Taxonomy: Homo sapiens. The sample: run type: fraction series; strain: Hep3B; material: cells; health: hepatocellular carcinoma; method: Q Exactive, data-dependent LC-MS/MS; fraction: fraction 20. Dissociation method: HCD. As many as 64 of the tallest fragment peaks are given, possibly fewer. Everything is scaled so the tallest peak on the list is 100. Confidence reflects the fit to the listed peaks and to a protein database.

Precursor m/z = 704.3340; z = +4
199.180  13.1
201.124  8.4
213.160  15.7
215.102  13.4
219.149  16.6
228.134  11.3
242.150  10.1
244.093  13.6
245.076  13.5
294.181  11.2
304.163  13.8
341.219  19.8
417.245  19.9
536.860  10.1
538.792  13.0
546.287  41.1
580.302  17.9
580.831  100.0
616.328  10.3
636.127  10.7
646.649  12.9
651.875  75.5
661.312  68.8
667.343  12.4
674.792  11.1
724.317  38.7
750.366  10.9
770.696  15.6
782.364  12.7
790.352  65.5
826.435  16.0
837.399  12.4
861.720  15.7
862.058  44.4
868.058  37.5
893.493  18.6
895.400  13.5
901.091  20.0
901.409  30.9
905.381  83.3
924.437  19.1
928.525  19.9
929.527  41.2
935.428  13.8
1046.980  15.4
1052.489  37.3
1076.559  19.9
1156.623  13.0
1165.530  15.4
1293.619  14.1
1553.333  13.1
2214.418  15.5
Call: LVEEHLDSEIQKLDQMDEDELER at M+1, 90%
Theoretical neutral mass: 2812.3073 Da
Cleavages seen: 10 of 22
Source protein: Thioredoxin domain-containing protein 9 (TXNDC9, O14530)
Protein positions: 24-46
Observed mass: 2813.307 Da (M+1 peak)
Residues whose order the peaks leave open: L1-V2, E3-L6, D7-E9, I10-Q11, K12-M16, E22-R23
Labelled peaks:
199.180  13.1 ?
201.124  8.4 ?
213.160  15.7 b2
215.102  13.4 ?
219.149  16.6 ?
228.134  11.3 ?
242.150  10.1 ?
244.093  13.6 ?
245.076  13.5 ?
294.181  11.2 ?
304.163  13.8 y2
341.219  19.8 ?
417.245  19.9 y3
536.860  10.1 ?
538.792  13.0 ?
546.287  41.1 y4
580.302  17.9 ?
580.831  100.0 ?
616.328  10.3 ?
636.127  10.7 ?
646.649  12.9 ?
651.875  75.5 ?
661.312  68.8 y5
667.343  12.4 ?
674.792  11.1 ?
724.317  38.7 ?
750.366  10.9 ?
770.696  15.6 ?
782.364  12.7 ?
790.352  65.5 y6
826.435  16.0 ?
837.399  12.4 b21^3
861.720  15.7 ?
862.058  44.4 ?
868.058  37.5 ?
893.493  18.6 ?
895.400  13.5 ?
901.091  20.0 ?
901.409  30.9 ?
905.381  83.3 y7
924.437  19.1 ?
928.525  19.9 ?
929.527  41.2 ?
935.428  13.8 ?
1046.980  15.4 y17^2
1052.489  37.3 b9
1076.559  19.9 ?
1156.623  13.0 ?
1165.530  15.4 ?
1293.619  14.1 b11
1553.333  13.1 ?
2214.418  15.5 ?